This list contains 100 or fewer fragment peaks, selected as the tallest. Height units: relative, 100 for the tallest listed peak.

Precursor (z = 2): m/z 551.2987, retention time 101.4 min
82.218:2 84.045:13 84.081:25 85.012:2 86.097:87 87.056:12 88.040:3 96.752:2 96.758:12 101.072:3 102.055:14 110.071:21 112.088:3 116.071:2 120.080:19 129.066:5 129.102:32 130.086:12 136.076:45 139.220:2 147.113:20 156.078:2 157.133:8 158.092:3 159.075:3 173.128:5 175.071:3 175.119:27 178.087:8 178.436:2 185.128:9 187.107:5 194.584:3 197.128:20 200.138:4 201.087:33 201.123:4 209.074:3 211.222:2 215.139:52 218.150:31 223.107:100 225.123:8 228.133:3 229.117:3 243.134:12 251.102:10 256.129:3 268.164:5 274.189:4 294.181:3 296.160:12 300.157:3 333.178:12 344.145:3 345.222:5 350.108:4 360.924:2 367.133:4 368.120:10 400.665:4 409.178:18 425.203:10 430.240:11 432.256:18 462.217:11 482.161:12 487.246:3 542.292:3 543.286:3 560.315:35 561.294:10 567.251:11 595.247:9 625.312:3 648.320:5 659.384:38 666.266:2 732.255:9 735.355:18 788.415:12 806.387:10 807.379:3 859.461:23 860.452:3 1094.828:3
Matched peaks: immonium L/I 86.097; a2 215.139; y6 659.384; y5 560.315; y1 175.119; y8 859.461; y4 432.256; a1 102.055; immonium E-H2O 84.045; b2 243.134; b3-H2O 296.160; y7 788.415; y8^2+ 430.240; b4-H2O 425.203; b2-H2O 225.123; y3 345.222; y2 274.189; y5-NH3 543.286; internal AEV 300.157; immonium Q 101.072; y1-NH3 158.092; immonium R-NH3 112.088
Proposed peptide: ELAEVQSAVR
Reliability: 99%
Runners-up: none in contention
Modified residues: none
Chemical formula: C46H80N14O17
Bond coverage: 8 of 9
Source protein: Aminotransferase class I/classII large domain-containing protein (TRIADDRAFT_60600, B3S8N3)
Location: 222-231
Observed mass: 1100.583 Da
Residues whose order the peaks leave open: E1-L2
Likely co-fragmented peptide: SYDDHNIASSVEDAK (3+, m/z 550.91): y1 147.113; y2 218.150; b2 251.102; y3 333.178; y4 462.217; y6 648.320; b6 732.255; y7 735.355; y8 806.387

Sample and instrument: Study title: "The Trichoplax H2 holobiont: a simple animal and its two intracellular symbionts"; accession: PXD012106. Species: Trichoplax sp. H2. The proteins underwent trypsin digestion. Acquired on Q Exactive with HCD.